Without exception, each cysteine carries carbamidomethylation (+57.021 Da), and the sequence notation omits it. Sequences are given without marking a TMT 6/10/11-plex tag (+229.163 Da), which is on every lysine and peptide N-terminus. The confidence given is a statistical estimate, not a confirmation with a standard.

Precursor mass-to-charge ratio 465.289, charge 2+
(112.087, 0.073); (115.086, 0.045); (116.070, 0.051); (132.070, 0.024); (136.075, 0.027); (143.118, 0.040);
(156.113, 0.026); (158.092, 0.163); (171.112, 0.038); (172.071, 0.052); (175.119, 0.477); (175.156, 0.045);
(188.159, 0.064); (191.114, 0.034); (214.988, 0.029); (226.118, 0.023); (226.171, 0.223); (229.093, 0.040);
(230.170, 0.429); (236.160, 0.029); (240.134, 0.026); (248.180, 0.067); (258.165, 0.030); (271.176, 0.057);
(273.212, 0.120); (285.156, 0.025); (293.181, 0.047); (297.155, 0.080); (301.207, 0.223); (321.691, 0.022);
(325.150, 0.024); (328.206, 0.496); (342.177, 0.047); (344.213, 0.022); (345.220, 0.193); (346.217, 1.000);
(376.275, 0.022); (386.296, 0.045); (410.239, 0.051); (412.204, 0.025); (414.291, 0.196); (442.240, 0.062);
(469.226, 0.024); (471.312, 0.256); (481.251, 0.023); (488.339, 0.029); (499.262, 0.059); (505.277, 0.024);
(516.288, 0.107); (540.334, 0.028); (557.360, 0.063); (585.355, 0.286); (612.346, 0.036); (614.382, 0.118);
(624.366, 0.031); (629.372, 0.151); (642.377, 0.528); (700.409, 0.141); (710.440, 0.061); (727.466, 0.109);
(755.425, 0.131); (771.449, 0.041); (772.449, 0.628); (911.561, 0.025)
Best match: ALGNGLR
Chance of being right: 99%
Explained intensity: 47%; Bond coverage: 6 of 6; Neutral mass: 928.563 Da
Fragment annotation:
m/z 175.119: y1
m/z 516.288: y5
m/z 629.372: y6
m/z 301.207: b1
m/z 414.291: b2
m/z 471.312: b3
m/z 585.355: b4
m/z 642.377: b5
m/z 158.092: y1-NH3
m/z 271.176: y2-NH3
m/z 442.240: y4-NH3
m/z 499.262: y5-NH3
m/z 612.346: y6-NH3
m/z 624.366: b5-H2O
m/z 273.212: a1
m/z 386.296: a2
m/z 557.360: a4
m/z 614.382: a5
m/z 229.093: internal-GNG
m/z 285.156: internal-LGN
m/z 342.177: internal-LGNG
m/z 112.087: immonium R-NH3
m/z 230.170: intact tag

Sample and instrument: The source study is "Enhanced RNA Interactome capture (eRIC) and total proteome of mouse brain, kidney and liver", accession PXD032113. The biological source of the sample is Mus musculus. Proteins were subjected to digestion with trypsin. The mass spectrometer used for acquisition was Orbitrap Fusion Lumos.